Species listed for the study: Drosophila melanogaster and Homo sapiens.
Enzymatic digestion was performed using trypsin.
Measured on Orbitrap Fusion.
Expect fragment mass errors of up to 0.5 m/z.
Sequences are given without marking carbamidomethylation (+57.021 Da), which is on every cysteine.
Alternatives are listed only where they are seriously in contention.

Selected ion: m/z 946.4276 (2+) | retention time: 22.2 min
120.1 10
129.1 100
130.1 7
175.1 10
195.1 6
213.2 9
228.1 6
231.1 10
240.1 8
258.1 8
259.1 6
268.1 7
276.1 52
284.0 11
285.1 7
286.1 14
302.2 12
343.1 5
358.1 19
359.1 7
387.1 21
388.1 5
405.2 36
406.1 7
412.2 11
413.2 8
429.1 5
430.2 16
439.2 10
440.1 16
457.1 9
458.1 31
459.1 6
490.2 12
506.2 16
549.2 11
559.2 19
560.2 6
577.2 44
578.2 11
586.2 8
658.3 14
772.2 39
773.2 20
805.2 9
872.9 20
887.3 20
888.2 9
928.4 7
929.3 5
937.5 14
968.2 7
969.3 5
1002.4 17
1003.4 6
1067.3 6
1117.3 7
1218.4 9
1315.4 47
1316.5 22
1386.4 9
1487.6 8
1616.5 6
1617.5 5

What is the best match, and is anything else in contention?
FKETAPTDDDWFYTR 0.98

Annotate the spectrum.
175.1 is y1; 276.1 is y2 or b2; 387.1 is b3-H2O; 405.2 is b3; 406.1 is b3+i; 439.2 is y3; 506.2 is b4; 549.2 is a5; 559.2 is b5-H2O; 577.2 is b5; 578.2 is b5+i; 586.2 is y4; 658.3 is y10²⁺; 772.2 is y5; 773.2 is y5+i; 872.9 is y14²⁺; 887.3 is y6; 888.2 is y6+i; 937.5 is prec-H2O²⁺; 1002.4 is y7; 1003.4 is y7+i; 1117.3 is y8; 1218.4 is y9; 1315.4 is y10; 1316.5 is y10+i; 1386.4 is y11; 1487.6 is y12

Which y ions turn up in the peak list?
y1, y3, y4, y5, y6, y7, y8, y9, y10, y11, y12 and y14.

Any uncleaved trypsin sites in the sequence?
Yes, 1; the enzyme did not cut after K2.

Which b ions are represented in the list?
b3, b4 and b5.

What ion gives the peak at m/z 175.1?
The peak at m/z 175.1 comes from y1, that is, the last residue (R), charge 1+.